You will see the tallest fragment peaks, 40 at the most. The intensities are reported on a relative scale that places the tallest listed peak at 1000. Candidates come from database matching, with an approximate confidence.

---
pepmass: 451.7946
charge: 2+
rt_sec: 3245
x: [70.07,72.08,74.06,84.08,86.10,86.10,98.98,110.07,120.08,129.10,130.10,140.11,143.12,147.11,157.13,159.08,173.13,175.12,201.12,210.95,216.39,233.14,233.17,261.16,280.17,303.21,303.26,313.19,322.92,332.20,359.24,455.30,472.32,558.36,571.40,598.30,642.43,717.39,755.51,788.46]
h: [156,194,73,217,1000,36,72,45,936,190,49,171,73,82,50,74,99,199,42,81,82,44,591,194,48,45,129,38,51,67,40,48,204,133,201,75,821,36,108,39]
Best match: FLAVLK[Propionyl]R - 90%
Modified residues: propionylation on K6; Calculated mass: 901.5749 Da; Matched intensity: 67%; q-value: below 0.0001; Protein: Estradiol 17-beta-dehydrogenase 11 (HSD17B11, Q8NBQ5); Protein positions: 277-283; Organism: Homo sapiens; Order not shown by the fragments: none
Fragment matches:
| m/z | ion |
|---|---|
| 72.08 | imm V |
| 86.10 | imm L/I |
| 120.08 | imm F |
| 175.12 | y1 |
| 233.17 | a2 |
| 261.16 | b2 |
| 332.20 | b3 |
| 359.24 | y2 |
| 455.30 | y3-NH3 |
| 472.32 | y3 |
| 571.40 | y4 |
| 642.43 | y5 |
| 755.51 | y6 |

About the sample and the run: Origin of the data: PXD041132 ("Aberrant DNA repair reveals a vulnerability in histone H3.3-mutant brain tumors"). Species sampled: Homo sapiens. Sample details: strain: U2OS; material: cells (histone gel bands from total extract). Digested with trypsin. The mass spectrometer used was Q Exactive HF, with HCD as the fragmentation method.